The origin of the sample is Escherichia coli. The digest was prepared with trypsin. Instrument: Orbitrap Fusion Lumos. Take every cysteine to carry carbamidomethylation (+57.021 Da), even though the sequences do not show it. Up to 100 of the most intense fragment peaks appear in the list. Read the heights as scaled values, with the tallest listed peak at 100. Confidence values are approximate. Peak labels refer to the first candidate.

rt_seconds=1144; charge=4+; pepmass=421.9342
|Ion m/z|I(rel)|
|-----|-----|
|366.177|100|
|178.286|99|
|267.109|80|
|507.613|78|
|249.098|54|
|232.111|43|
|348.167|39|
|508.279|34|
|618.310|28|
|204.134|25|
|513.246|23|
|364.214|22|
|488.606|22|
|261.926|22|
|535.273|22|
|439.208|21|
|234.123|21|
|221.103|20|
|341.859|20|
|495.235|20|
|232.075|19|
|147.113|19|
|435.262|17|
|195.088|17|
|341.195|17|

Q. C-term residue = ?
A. Lysine, K.

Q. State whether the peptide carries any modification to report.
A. Yes. On the peptide: oxidation on M9.

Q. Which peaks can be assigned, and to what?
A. 147.113 (y1 +K), 204.134 (y2 +G), 341.195 (y3 +H), 535.273 (y5 +HG), 267.109 (b2 +EH), 366.177 (b3 +V), 513.246 (b4 +F), 618.310 (y6-CH4SO), 249.098 (b2-H2O), 348.167 (b3-H2O), 495.235 (b4-H2O), 195.088 (internal HG), 232.075 (internal CA)

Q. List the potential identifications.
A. EHVFCACVM(ox)HGHGK [almost certain]